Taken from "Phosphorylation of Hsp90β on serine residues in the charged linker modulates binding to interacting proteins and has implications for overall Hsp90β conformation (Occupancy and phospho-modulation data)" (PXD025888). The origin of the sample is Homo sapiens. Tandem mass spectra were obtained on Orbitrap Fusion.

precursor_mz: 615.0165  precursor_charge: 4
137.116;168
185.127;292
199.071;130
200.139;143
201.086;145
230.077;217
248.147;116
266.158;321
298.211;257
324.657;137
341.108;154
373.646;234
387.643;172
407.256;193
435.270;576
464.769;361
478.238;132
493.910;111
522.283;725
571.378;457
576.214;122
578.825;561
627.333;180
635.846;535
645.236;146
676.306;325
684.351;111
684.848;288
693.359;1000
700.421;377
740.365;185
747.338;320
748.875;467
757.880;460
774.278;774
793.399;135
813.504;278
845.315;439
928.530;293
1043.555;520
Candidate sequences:
  K(+8)ET(ph)ES(ph)EAEDNLDDLEK(+8)HLR(+10)	99%
Modifications: a heavy SILAC label on K1, phosphorylation on T3, phosphorylation on S5, a heavy SILAC label on K16 and a heavy SILAC label on R19; Theoretical neutral mass: 2456.0356 Da; Explained intensity: 85%; Protein: Serine/arginine repetitive matrix protein 1 (SRRM1, Q8IYB3); Residues: 870-888; Measured neutral mass: 2456.037 Da; Order not fixed by the main ion series: K1-E2, T3-E4, S5-E6
Fragment ions: y1+ (185.127); y2+ (298.211); y3+ (435.270); y4+ (571.378); y5+ (700.421); y6+ (813.504); y6++ (407.256); y7+ (928.530); y7++ (464.769); y8+ (1043.555); y8++ (522.283); y9++ (578.825); y10++ (635.846); y11++ (693.359); y12++ (757.880); y13++ (793.399); b2+ (266.158); b4+ (576.214); y10-NH3++ (627.333); y11-H2O++ (684.351); y11-NH3++ (684.848); y12-H2O++ (748.875); b2-H2O+ (248.147); b4-H3PO4+ (478.238); b5-H3PO4+ (645.236); b6-H3PO4+ (774.278); b6-H3PO4++ (387.643); b7-H3PO4+ (845.315); int EA (201.086); int DN (230.077)